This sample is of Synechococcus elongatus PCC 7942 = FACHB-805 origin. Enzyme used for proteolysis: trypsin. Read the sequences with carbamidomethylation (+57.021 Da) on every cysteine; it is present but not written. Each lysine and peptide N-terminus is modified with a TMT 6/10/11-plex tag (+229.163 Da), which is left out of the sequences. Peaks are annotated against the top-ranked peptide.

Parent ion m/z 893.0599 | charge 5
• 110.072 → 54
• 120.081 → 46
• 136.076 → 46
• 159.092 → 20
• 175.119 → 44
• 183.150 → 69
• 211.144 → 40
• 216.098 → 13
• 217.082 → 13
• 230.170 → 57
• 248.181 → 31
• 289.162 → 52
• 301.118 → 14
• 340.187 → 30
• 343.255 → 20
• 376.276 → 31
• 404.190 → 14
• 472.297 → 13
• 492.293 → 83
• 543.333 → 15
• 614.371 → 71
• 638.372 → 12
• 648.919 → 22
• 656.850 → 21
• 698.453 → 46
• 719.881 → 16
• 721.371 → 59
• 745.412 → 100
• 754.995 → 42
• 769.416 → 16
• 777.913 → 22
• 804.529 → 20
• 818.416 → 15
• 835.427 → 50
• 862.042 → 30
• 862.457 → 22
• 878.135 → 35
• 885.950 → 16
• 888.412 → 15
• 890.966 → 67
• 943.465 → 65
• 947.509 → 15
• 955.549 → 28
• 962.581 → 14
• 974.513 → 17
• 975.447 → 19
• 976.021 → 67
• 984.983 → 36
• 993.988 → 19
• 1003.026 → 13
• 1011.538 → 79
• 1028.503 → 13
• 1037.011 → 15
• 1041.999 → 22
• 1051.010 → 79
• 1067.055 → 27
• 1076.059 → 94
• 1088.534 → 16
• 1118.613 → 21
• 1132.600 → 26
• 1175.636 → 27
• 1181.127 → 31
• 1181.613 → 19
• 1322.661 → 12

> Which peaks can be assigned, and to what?
175.119 = y1 | 492.293 = y4 | 818.416 = y7 | 974.513 = y8 | 719.881 = y12^2+ | 769.416 = y13^2+ | 862.457 = y14^2+ | 890.966 = y15^2+ | 947.509 = y16^2+ | 976.021 = y17^2+ | 1011.538 = y18^2+ | 1076.059 = y19^2+ | 1132.600 = y20^2+ | 1181.127 = y21^2+ | 343.255 = b1 | 472.297 = b2 | 543.333 = b3 | 614.371 = b4 | 745.412 = b5 | 955.549 = b7 | 1118.613 = b8 | 1175.636 = b9 | 656.850 = b10^2+ | 721.371 = b11^2+ | 777.913 = b12^2+ | 835.427 = b13^2+ | 885.950 = b14^2+ | 943.465 = b15^2+ | 993.988 = b16^2+ | 1051.010 = b17^2+ | 1322.661 = y11-NH3 | 1003.026 = y18-NH3^2+ | 1067.055 = y19-H2O^2+ | 984.983 = b16-H2O^2+ | 1041.999 = b17-H2O^2+ | 183.150 = internal PL-CO | 211.144 = internal PL | 216.098 = internal TN | 217.082 = internal DT | 340.187 = internal PLE | 110.072 = Imm-H | 120.081 = Imm-F | 136.076 = Imm-Y | 159.092 = Imm-W | 230.170 = cleaved tag

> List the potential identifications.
{"LEAAMPLYGHELDTDTNPLEAGLGWVVHLDRNPDFLGR": "firm"}

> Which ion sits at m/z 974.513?
Peak at m/z 974.513, assigned y8: the last 8 residues (RNPDFLGR), charge 1+.

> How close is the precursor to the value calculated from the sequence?
Calculated m/z 893.0558 implies an error of +4.6 ppm.